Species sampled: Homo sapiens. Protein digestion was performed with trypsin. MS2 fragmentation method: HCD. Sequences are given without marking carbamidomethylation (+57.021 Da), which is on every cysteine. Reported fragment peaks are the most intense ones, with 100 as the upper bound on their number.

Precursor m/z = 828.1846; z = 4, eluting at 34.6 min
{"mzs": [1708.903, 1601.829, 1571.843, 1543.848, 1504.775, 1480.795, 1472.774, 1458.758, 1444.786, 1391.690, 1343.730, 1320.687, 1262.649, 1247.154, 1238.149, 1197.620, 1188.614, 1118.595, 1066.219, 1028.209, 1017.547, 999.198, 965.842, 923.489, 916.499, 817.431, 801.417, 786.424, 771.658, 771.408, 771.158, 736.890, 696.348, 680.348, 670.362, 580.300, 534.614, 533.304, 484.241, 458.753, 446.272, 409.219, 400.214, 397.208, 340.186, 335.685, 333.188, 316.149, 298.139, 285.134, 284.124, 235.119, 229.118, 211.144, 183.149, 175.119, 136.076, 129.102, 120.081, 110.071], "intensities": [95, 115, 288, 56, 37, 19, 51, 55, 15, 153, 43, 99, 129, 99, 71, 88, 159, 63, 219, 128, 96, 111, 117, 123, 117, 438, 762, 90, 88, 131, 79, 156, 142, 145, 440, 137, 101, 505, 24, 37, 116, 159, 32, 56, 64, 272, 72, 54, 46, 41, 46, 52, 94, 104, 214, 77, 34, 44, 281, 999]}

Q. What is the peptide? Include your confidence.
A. LN[Deamidated]SVQSSERPLFLVHPIEGSTTVFHSLASR [0.98]

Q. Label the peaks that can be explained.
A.
110.071 → imm. H
120.081 → imm. F
175.119 → y1
183.149 → int. PL-CO
211.144 → int. PL
229.118 → b2
235.119 → int. HP
285.134 → int. FH
298.139 → b3-H2O
316.149 → b3
333.188 → y3
335.685 → y6^2
340.186 → int. PIE
397.208 → b4-H2O
400.214 → y7-H2O^2
409.219 → y7^2
446.272 → y4
458.753 → y8^2
484.241 → int. PIEGS
533.304 → y5
534.614 → y15^3
580.300 → y16^3
670.362 → y6
680.348 → b12^2
696.348 → y13^2
736.890 → b13^2
771.158 → y28^4
771.408 → y28^4 13C
771.658 → y28^4 13C2
786.424 → b14^2
801.417 → y15^2
817.431 → y7
916.499 → y8
965.842 → y26^3
1017.547 → y9
1066.219 → y29^3
1118.595 → y10
1197.620 → b22^2
1238.149 → b23-H2O^2
1247.154 → b23^2
1262.649 → y12
1320.687 → b24^2
1391.690 → y13
1444.786 → a13
1472.774 → b13
1504.775 → y14
1543.848 → a14
1571.843 → b14
1601.829 → y15
1708.903 → b15